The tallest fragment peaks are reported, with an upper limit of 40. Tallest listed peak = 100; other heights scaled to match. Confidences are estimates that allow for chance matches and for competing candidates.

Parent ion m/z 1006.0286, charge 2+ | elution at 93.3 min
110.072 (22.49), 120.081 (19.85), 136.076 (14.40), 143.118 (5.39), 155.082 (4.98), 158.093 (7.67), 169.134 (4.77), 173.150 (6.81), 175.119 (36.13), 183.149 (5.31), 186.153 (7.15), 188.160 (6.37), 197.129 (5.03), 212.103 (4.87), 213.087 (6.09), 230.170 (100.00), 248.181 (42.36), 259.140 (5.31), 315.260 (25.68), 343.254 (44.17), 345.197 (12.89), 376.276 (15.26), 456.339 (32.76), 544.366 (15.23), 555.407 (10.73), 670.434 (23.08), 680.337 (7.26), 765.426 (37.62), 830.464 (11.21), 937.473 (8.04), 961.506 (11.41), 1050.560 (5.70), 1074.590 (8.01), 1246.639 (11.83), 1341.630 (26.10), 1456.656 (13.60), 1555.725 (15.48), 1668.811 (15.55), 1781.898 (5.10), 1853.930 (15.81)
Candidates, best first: {"[TMT6plex]-LLVDC[Carbamidomethyl]MLGDQTLFTR": "high"}
Modifications: a TMT 6/10/11-plex tag on the N-terminus and carbamidomethylation on C5; Chemical formula: C85[13C]4H148N21[15N]O26S2; Monoisotopic mass: 2010.0481 Da; Precursor error: -2.7 ppm; Intensity explained: 69%; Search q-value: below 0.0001; Species: Synechococcus elongatus; Observed mass: 2010.043 Da
Ions assigned:
imm(F) 120.081
y(1)-NH3+ 158.093
y(1)+ 175.119
tag ion 230.170
y(2)-NH3+ 259.140
a(1)+ 315.260
b(1)+ 343.254
b(2)+ 456.339
b(3)+ 555.407
b(4)+ 670.434
y(6)+ 765.426
b(5)+ 830.464
y(8)+ 937.473
b(6)+ 961.506
y(9)+ 1050.560
b(7)+ 1074.590
b(9)+ 1246.639
y(11)+ 1341.630
y(12)+ 1456.656
y(13)+ 1555.725
y(14)+ 1668.811

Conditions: Sampled organism(s): Synechococcus elongatus PCC 7942 = FACHB-805. Recorded for this sample: strain: PCC 7942; method: TMT labelling, nanoLC-MS/MS Q Exactive HF-X, HCD DDA; mixed conditions: uninduced, 2 h induced, 4 h induced degron system (3 replicates each). The protease here was trypsin.